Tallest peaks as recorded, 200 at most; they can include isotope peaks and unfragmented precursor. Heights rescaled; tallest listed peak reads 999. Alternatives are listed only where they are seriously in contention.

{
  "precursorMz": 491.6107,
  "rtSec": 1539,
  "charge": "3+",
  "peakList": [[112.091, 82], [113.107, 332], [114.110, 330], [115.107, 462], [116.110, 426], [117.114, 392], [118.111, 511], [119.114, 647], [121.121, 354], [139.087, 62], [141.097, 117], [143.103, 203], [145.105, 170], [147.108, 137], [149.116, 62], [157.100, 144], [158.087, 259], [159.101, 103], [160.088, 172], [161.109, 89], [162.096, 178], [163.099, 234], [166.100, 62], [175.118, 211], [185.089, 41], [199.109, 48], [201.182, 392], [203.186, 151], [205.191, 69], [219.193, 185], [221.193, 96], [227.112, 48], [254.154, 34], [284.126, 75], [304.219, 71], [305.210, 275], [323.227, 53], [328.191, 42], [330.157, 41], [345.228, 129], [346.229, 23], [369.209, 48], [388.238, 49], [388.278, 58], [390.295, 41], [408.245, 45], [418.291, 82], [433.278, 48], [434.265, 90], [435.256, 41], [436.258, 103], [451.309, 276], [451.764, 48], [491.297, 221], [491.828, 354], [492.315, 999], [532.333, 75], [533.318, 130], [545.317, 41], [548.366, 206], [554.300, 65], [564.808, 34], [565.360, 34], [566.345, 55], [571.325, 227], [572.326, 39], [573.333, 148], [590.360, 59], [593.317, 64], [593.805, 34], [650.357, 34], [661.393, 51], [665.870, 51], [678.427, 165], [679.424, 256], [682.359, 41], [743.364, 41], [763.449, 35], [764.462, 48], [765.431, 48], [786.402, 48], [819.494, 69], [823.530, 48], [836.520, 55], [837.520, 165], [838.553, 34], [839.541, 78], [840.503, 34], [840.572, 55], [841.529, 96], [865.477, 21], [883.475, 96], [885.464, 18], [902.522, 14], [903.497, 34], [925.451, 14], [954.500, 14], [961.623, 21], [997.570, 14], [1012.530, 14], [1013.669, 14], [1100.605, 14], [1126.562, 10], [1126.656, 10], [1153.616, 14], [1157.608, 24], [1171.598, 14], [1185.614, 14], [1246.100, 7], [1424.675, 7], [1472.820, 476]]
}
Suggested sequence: (itraq8)-ERPSQPEGLR (prob. 90%)
Chemical formula: C55[13C]7H105N20[15N]O20; Observed mass: 1471.810 Da; Stretches of unproven order: S4-Q5, P6-E7
Annotated peaks: 113.107 is reporter | 114.110 is reporter | 115.107 is reporter | 116.110 is reporter | 117.114 is reporter | 118.111 is reporter | 119.114 is reporter | 121.121 is reporter | 175.118 is y1 | 328.191 is y3-NH3 | 345.228 is y3 | 346.229 is y3 M+1 | 434.265 is b1 | 451.764 is b5++ | 554.300 is y5-NH3 | 564.808 is b7++ | 571.325 is y5 | 572.326 is y5 M+1 | 573.333 is b2-NH3 | 590.360 is b2 | 593.317 is b8++ | 682.359 is y6-NH3 | 786.402 is y7 | 883.475 is y8 | 885.464 is b5-NH3 | 902.522 is b5 | 1185.614 is b8 | 1472.820 is prec

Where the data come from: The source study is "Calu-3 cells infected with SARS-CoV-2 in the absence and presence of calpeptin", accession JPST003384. Taxon: Homo sapiens. Experimental condition: strain: Calu-3; material: cells. Proteolysis was carried out with trypsin. Data acquired on TripleTOF 5600.